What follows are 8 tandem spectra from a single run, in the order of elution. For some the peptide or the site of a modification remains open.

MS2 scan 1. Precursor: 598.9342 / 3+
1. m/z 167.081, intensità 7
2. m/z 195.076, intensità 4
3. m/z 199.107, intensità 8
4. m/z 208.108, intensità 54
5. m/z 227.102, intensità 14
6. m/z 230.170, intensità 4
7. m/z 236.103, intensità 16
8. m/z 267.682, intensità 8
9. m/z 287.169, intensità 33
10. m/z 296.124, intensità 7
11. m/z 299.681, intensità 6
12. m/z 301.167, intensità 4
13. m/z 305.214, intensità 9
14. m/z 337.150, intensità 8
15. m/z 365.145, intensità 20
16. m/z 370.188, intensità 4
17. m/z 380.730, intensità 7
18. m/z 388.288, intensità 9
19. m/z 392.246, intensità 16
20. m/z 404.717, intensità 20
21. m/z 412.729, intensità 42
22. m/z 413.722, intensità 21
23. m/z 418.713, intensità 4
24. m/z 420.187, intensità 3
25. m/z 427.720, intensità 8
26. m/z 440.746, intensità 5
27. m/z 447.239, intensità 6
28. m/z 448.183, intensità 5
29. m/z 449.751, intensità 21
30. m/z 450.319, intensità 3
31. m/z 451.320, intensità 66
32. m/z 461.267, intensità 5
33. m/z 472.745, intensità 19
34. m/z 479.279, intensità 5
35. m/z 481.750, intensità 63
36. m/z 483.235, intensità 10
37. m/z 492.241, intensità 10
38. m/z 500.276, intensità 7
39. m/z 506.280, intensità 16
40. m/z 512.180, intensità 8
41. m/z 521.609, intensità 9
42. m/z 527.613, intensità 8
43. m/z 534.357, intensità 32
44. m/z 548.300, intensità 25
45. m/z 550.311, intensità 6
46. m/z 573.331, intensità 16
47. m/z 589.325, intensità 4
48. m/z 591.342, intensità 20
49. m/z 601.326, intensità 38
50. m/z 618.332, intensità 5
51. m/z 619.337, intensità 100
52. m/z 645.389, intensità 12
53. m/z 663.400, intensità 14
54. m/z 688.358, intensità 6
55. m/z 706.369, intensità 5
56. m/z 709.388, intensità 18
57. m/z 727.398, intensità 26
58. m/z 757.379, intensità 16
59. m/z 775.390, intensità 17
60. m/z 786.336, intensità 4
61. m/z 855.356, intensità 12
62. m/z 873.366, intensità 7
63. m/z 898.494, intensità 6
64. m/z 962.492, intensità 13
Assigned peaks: y1 +K(+304.21) (451.320), y2++ +M(+15.99) (299.681), y3 +E (727.398), y4++ +P (412.729), b1 +(+304.21)-S (392.246), b2 +S (479.279), y2-CH4SO (534.357), y2-CH4SO++ (267.682), y3-CH4SO (663.400), y3-H2O (709.388), y4-CH4SO++ (380.730), y5-H3PO4++ (447.239), b2-H2O (461.267), b3-H3PO4 (548.300), b4-H3PO4 (619.337), b5-H3PO4 (706.369), b5-H2O (786.336), b6-H3PO4 (873.366), tag ion (305.214)
Hits:
* (+304.21)-SSS(+79.97)ASS(+79.97)PEM(+15.99)K(+304.21), highly likely
* (+304.21)-SSSAS(+79.97)S(+79.97)PEM(+15.99)K(+304.21), less likely
Chemical formula: C55[13C]14H119N13[15N]4O31P2S
Theoretical neutral mass: 1793.7805 Da
Matched intensity: 40%
From protein: Serine/arginine repetitive matrix protein 2 (SRRM2, Q9UQ35)
Taxon: Homo sapiens
Observed mass: 1793.781 Da

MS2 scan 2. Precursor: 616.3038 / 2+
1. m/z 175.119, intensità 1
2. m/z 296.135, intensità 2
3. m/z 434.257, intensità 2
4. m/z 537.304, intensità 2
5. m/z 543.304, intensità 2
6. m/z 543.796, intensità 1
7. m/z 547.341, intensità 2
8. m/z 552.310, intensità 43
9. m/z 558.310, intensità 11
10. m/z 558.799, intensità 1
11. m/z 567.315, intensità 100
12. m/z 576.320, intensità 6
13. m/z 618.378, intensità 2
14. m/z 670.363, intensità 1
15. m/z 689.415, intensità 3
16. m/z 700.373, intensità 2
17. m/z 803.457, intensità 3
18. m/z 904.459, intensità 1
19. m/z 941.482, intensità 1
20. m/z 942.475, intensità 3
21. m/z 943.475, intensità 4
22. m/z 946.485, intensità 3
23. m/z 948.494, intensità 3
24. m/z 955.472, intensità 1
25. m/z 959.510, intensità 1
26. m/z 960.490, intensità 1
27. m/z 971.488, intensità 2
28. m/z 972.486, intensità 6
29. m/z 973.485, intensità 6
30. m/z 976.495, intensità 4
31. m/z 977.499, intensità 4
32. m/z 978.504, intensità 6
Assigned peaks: y1 +R (175.119), b1 +(+304.21)-E (434.257), b2 +L (547.341), b3 +A (618.378), b4 +A (689.415), b5 +N (803.457), y7-H3PO4 (700.373), b7-H3PO4 (959.510), precursor-H3PO4++ (567.315)
Hits:
* (+304.21)-ELAANS(+79.97)SR, about even
* (+304.21)-ELAANSS(+79.97)R, about even
From protein: C2 domain-containing protein 3 (C2CD3, Q4AC94)
Taxon: Homo sapiens
Observed mass: 1230.593 Da

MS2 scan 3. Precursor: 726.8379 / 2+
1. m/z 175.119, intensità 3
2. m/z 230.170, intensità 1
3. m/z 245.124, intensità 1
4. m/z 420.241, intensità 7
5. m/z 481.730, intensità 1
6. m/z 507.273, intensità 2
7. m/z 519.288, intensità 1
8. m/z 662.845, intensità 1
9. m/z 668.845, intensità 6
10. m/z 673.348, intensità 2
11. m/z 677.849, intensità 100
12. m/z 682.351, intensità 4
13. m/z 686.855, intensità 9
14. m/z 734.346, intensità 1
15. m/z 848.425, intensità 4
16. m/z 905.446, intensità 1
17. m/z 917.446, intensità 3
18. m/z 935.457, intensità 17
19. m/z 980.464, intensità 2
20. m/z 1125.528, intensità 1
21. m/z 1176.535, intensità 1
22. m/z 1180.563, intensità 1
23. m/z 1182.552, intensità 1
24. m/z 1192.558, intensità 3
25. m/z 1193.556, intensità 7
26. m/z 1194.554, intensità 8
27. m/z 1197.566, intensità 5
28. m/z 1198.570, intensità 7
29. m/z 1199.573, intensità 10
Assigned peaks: y1 +R (175.119), y5 (519.288), y6 +Y (682.351), b1 +(+304.21)-D (420.241), b2 +S (507.273), y2-NH3 (245.124), y8-H3PO4 (848.425), y9-H3PO4 (935.457), b4-H3PO4 (673.348), b7-H3PO4 (980.464), precursor-H3PO4++ (677.849)
Hits:
* (+304.21)-DSPS(+79.97)YGSLSR, highly likely
Chemical formula: C52[13C]7H95N14[15N]2O24P
Theoretical neutral mass: 1451.6618 Da
Matched intensity: 67%
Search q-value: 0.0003
From protein: Splicing regulator ARVCF (ARVCF, O00192)
Taxon: Homo sapiens
Observed mass: 1451.661 Da

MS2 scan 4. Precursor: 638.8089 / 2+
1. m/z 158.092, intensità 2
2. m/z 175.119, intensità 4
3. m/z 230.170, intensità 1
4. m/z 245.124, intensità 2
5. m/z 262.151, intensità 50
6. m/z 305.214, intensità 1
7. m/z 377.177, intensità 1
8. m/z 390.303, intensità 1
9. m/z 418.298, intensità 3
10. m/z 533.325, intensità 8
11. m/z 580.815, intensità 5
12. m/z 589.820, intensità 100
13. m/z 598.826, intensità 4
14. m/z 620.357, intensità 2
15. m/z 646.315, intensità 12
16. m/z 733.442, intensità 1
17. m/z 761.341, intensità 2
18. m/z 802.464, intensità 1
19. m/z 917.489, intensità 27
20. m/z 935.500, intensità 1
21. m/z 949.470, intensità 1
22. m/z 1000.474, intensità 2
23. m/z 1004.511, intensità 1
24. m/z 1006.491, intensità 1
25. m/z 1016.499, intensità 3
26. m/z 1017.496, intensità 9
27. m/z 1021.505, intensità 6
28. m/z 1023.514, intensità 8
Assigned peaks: y1 +R (175.119), y2 +S (262.151), y3 +D (377.177), b1 +(+304.21)-I (418.298), b2 +D (533.325), b3 +S (620.357), b4 +I (733.442), y1-NH3 (158.092), y2-NH3 (245.124), y6-H3PO4 (646.315), y7-H3PO4 (761.341), b5-H3PO4 (802.464), b6-H3PO4 (917.489), a1 (390.303), precursor-H3PO4++ (589.820), tag ion (305.214)
Hits:
* (+304.21)-IDSIS(+79.97)DSR, almost certain
Chemical formula: C43[13C]7H87N12[15N]2O22P
Theoretical neutral mass: 1275.6033 Da
Matched intensity: 83%
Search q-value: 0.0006
From protein: Probable ribonuclease ZC3H12C (ZC3H12C, Q9C0D7)
Taxon: Homo sapiens
Observed mass: 1275.603 Da

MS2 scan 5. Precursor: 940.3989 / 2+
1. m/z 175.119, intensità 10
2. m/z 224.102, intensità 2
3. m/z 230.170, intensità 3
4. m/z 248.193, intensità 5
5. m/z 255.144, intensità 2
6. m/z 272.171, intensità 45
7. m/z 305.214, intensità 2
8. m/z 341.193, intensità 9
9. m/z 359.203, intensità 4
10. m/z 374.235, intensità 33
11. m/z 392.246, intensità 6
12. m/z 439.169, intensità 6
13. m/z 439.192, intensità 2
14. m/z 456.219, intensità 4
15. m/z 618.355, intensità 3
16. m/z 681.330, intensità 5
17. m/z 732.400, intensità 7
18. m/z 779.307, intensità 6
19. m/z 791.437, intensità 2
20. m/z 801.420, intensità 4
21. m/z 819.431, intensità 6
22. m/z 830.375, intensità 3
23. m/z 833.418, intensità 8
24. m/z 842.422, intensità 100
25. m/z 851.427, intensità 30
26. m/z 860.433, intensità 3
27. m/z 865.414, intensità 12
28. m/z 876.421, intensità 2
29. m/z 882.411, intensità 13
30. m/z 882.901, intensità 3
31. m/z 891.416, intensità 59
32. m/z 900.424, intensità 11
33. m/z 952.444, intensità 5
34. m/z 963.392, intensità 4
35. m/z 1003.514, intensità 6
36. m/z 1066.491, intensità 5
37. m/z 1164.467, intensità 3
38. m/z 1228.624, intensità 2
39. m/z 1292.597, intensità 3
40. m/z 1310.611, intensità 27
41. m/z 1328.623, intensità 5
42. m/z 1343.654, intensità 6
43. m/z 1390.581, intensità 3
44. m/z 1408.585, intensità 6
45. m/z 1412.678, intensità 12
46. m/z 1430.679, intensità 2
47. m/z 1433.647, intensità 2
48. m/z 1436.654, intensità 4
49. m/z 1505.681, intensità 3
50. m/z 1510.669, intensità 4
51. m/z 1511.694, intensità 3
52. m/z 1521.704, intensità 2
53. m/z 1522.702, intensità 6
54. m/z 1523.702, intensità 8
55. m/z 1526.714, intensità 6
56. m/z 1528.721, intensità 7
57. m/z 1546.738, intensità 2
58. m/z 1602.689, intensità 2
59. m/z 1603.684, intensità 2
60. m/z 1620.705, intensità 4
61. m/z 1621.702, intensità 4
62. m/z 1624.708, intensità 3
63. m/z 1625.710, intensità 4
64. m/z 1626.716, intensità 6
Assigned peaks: y1 +R (175.119), y2 +P (272.171), y3 +S(+79.97) (439.169), y6 +PQD (779.307), y8 +PS (963.392), y10 +NS (1164.467), y12 +PF (1408.585), b4 (830.375), y2-NH3 (255.144), y3-H3PO4 (341.193), y4-H3PO4 (456.219), y6-H3PO4 (681.330), y8-H3PO4 (865.414), y9-H3PO4 (952.444), y10-H3PO4 (1066.491), y12-H3PO4 (1310.611), y12-H2O (1390.581), b3-H3PO4 (618.355), b4-H3PO4 (732.400), b5-H3PO4 (819.431), b7-H3PO4 (1003.514), b9-H3PO4 (1228.624), b10-H3PO4 (1343.654), precursor-H3PO4++ (891.416), tag ion (305.214)
Hits:
* (+304.21)-S(+79.97)PFNSPSPQDS(+79.97)PR, almost certain
Chemical formula: C68[13C]7H117N19[15N]2O31P2
Theoretical neutral mass: 1878.7875 Da
Matched intensity: 43%
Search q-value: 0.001
From protein: Nuclear factor 1 C-type (NFIC, P08651)
Taxon: Homo sapiens
Observed mass: 1878.783 Da

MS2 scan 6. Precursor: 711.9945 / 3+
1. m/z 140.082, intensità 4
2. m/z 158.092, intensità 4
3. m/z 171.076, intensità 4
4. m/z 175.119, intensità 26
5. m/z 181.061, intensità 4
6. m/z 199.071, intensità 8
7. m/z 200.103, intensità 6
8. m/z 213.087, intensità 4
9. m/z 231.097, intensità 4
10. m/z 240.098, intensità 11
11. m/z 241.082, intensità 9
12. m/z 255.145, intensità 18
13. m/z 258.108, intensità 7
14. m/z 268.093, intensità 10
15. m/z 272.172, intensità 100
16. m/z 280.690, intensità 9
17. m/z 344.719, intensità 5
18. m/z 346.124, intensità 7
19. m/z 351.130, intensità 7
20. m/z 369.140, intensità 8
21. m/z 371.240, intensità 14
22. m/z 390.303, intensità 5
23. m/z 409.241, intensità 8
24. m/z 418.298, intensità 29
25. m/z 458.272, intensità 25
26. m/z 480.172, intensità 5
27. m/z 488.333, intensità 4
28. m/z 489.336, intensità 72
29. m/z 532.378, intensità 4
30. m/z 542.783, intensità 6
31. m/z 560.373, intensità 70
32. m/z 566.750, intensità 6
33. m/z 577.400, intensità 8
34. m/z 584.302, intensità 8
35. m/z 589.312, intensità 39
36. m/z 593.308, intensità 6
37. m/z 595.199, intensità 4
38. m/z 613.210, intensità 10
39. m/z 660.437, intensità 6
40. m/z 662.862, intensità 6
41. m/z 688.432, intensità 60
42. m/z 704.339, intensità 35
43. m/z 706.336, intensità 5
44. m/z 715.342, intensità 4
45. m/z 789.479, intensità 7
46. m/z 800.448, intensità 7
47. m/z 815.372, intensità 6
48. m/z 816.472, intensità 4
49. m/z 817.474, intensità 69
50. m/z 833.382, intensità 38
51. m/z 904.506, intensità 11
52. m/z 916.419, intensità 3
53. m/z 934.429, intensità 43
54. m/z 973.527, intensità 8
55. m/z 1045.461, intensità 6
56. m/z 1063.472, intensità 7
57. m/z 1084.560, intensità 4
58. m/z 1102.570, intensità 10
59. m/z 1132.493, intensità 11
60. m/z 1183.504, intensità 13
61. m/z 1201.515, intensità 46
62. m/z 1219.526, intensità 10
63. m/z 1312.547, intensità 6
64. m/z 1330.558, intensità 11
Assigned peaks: y1 +R (175.119), y2 +P (272.172), y3 +V (371.240), y4 +S (458.272), y5 +M (589.312), y6 +D (704.339), y7 +E (833.382), y8 +T (934.429), y9 +E (1063.472), b1 +(+304.21)-L (418.298), b2 +A (489.336), b3 +A (560.373), b4 +Q (688.432), b5 +E (817.474), b6 +S (904.506), y1-NH3 (158.092), y2-NH3 (255.145), y7-H2O (815.372), y8-H2O (916.419), y9-H2O (1045.461), y10-H3PO4 (1132.493), y10-H3PO4++ (566.750), y11-H3PO4 (1219.526), b5-NH3 (800.448), b7-H3PO4 (973.527), b8-H3PO4 (1102.570), a1 (390.303), a3 (532.378), a4 (660.437), a5 (789.479), int. AQ (200.103), int. ET-H2O (213.087), int. ET (231.097), int. QE-H2O (240.098), int. QE (258.108), int. TED (346.124)
Hits:
* (+304.21)-LAAQESS(+79.97)ETEDMSVPR, almost certain
Chemical formula: C78[13C]7H142N21[15N]2O36PS
Theoretical neutral mass: 2132.9622 Da
Matched intensity: 78%
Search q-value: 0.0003
From protein: WASH complex subunit 2A (WASHC2A, Q641Q2)
Taxon: Homo sapiens
Observed mass: 2132.962 Da

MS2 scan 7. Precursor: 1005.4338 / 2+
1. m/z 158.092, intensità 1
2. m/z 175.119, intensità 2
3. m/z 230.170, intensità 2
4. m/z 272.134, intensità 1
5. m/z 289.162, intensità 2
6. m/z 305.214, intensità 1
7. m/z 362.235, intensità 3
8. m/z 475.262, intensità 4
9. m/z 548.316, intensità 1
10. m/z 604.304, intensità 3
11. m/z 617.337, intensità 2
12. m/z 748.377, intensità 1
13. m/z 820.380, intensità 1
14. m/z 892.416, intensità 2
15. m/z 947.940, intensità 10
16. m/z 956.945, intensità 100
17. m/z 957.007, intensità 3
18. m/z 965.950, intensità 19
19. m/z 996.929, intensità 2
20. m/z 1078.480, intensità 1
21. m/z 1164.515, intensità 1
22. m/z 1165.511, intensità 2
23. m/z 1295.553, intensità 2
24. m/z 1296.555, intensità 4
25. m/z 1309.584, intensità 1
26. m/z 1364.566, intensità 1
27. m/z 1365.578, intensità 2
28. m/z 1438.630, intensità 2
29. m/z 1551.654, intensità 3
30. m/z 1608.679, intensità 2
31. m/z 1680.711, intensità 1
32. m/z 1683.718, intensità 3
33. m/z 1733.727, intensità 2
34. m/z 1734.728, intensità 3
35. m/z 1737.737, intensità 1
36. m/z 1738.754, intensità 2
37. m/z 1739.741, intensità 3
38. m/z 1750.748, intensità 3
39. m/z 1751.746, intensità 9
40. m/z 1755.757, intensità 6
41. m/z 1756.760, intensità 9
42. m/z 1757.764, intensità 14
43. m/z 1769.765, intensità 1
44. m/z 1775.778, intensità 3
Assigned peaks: y1 +R (175.119), y3 +GG (289.162), y5 +SV (475.262), y6 +E (604.304), y8 +SE (820.380), y11 +SEQ (1164.515), y12 +M (1295.553), b1 +(+304.21)-G (362.235), b2 +W (548.316), y1-NH3 (158.092), y3-NH3 (272.134), y13-H3PO4 (1364.566), b3-H3PO4 (617.337), b4-H3PO4 (748.377), precursor-NH3++ (996.929), tag ion (305.214)
Hits:
* (+304.21)-GWS(+79.97)MSEQSEESVGGR, highly likely
Chemical formula: C73[13C]7H126N21[15N]2O33PS
Theoretical neutral mass: 2008.8522 Da
Matched intensity: 12%
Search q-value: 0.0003
From protein: LIM domain and actin-binding protein 1 (LIMA1, Q9UHB6)
Taxon: Homo sapiens
Observed mass: 2008.853 Da

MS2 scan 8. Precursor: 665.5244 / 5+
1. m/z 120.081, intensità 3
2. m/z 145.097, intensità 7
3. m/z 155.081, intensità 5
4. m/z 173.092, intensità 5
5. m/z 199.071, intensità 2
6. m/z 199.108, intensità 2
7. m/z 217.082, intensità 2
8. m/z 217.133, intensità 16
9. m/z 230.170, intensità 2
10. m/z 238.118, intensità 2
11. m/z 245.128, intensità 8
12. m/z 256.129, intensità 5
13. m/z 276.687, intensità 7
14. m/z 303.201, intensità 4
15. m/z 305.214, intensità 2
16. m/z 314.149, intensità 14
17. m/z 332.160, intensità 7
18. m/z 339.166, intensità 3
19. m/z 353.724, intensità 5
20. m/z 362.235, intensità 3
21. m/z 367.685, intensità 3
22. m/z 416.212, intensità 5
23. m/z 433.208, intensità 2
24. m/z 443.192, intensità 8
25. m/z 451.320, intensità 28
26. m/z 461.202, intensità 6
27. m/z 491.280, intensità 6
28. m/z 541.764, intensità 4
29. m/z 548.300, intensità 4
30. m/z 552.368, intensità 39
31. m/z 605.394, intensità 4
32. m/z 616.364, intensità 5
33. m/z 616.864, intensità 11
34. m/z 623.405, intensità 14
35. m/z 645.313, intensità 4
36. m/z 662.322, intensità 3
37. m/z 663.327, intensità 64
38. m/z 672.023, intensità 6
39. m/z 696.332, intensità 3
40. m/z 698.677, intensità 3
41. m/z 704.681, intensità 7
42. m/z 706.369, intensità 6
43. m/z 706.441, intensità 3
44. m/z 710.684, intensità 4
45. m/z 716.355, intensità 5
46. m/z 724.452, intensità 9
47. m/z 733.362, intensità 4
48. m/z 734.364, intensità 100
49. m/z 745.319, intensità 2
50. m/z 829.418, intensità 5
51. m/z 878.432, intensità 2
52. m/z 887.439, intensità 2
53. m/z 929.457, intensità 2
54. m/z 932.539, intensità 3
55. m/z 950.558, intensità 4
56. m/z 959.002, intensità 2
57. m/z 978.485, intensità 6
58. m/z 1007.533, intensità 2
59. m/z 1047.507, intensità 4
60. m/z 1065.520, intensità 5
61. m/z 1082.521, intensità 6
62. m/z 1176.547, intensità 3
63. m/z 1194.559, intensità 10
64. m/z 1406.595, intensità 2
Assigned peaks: y1 +K(+304.21) (451.320), y2 +T (552.368), y2++ (276.687), y3 +A (623.405), y4 +T (724.452), y13++ (887.439), y17+++ (710.684), b1 +(+304.21)-G (362.235), b2 +E (491.280), b3 +G (548.300), b4 +D (663.327), b5 +A (734.364), b7 +PF (978.485), b8 +S (1065.520), b9 +E (1194.559), y3-H2O (605.394), y3-H2O++ (303.201), y4-H2O (706.441), y4-H2O++ (353.724), y6-H2O (932.539), y13-H2O++ (878.432), y14-NH3++ (929.457), b4-H2O (645.313), b5-H2O (716.355), b8-H2O (1047.507), b9-H2O (1176.547), a5 (706.369), int. TA-CO (145.097), int. PG (155.081), int. TA (173.092), int. SE-H2O (199.071), int. SE (217.082), int. PF-CO (217.133), int. PGT-H2O (238.118), int. PF (245.128), int. PGT (256.129), int. PFS-H2O (314.149), int. PFS (332.160), int. PFSE (461.202), immonium F (120.081), tag ion (305.214)
Hits:
* (+304.21)-GEGDAPFSEPGTTSTQRPSS(+79.97)PETATK(+304.21), about even
* (+304.21)-GEGDAPFSEPGTTSTQRPS(+79.97)SPETATK(+304.21), less likely
* (+304.21)-GEGDAPFSEPGTTS(+79.97)TQRPSSPETATK(+304.21), less likely
* (+304.21)-GEGDAPFSEPGTTST(+79.97)QRPSSPETATK(+304.21), less likely
From protein: Serine/arginine repetitive matrix protein 2 (SRRM2, Q9UQ35)
Taxon: Homo sapiens
Observed mass: 3322.586 Da

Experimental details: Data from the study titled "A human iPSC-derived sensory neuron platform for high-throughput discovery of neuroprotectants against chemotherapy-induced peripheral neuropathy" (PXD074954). The sample is from Homo sapiens. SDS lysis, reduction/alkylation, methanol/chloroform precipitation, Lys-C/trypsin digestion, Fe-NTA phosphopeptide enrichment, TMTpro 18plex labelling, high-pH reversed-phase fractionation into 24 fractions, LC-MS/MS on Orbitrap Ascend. Conditions of this sample: run type: fraction series; extract: Fe-NTA phosphopeptide enrichment; fraction: 9. Digestion enzyme: trypsin. MS2 spectra: HCD, acquired on Orbitrap Ascend.